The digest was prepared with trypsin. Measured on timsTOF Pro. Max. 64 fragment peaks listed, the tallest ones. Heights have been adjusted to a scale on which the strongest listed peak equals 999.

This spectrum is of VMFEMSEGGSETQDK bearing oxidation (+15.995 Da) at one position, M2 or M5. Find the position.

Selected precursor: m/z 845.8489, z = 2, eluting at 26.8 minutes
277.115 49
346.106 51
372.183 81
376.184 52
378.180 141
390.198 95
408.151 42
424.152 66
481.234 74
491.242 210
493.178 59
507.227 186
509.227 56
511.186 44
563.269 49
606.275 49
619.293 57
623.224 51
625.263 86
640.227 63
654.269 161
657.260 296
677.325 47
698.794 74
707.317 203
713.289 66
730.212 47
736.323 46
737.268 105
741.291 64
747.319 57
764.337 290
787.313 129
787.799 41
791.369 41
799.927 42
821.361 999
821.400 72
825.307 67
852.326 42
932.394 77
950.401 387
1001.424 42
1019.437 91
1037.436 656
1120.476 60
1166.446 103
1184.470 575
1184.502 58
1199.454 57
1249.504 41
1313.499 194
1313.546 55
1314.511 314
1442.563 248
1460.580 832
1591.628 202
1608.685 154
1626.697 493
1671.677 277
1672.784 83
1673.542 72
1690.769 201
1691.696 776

A fit to y12(2+) at 657.260, y11 at 1184.470 and y13 at 1460.580 is obtained with M5 and not with M2. Assigned site M5: VMFEM(+15.99)SEGGSETQDK.

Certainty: very high
Assigned peaks: {"821.361": "y8", "1460.580": "y13", "1037.436": "y10", "1184.470": "y11", "950.401": "y9", "657.260": "y12(2+)", "764.337": "y7", "1442.563": "y13-H2O", "491.242": "y4", "707.317": "y6", "1591.628": "y14", "1313.499": "y12", "507.227": "b4", "654.269": "b5", "378.180": "b3", "787.313": "y14-H2O(2+)", "1166.446": "y11-H2O", "390.198": "y3", "1019.437": "y10-H2O", "625.263": "y12-CH4SO(2+)", "372.183": "y3-H2O", "932.394": "y9-H2O", "424.152": "int. FEM(+15.99)", "741.291": "b6", "1120.476": "y11-CH4SO", "747.319": "y7-NH3", "277.115": "int. FE", "511.186": "int. FEM(+15.99)S", "852.326": "b7-H2O", "787.799": "y14-NH3(2+)"}